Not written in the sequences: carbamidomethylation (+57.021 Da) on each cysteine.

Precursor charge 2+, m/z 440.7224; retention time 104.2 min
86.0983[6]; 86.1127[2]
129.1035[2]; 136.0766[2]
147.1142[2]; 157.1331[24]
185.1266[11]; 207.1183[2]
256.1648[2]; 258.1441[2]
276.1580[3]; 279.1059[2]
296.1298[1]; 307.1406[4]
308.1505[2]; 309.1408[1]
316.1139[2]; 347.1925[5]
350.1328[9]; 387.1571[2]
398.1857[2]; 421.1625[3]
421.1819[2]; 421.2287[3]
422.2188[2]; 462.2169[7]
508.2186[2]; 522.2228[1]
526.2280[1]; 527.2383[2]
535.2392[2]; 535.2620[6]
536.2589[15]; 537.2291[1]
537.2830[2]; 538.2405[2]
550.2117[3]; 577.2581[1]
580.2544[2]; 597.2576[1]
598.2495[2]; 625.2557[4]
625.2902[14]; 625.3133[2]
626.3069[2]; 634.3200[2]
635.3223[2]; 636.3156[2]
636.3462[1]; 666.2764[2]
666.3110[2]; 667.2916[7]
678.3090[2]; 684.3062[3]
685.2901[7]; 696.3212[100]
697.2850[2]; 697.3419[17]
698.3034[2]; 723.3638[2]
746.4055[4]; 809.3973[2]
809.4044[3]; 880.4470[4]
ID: AIAYDAEK - confident
Modified residues: none
Calculated mass: 879.4338 Da
Bond coverage: 7 of 7
Protein: Small ribosomal subunit protein bS1 (rpsA, P56008)
Residues: 257-264
Annotation:
86.0983,Imm-L/I
129.1035,y1-18
136.0766,Imm-Y
147.1142,y1
157.1331,a2
185.1266,b2
256.1648,b3
258.1441,y2-18
276.1580,y2
316.1139,int DAE
347.1925,y3
350.1328,int AYD
462.2169,y4
625.2902,y5
678.3090,y6-18
696.3212,y6
809.4044,y7
880.4470,p

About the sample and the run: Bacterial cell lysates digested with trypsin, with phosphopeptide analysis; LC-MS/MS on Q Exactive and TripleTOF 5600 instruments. The sample: organism: Helicobacter pylori. The sample was digested using trypsin.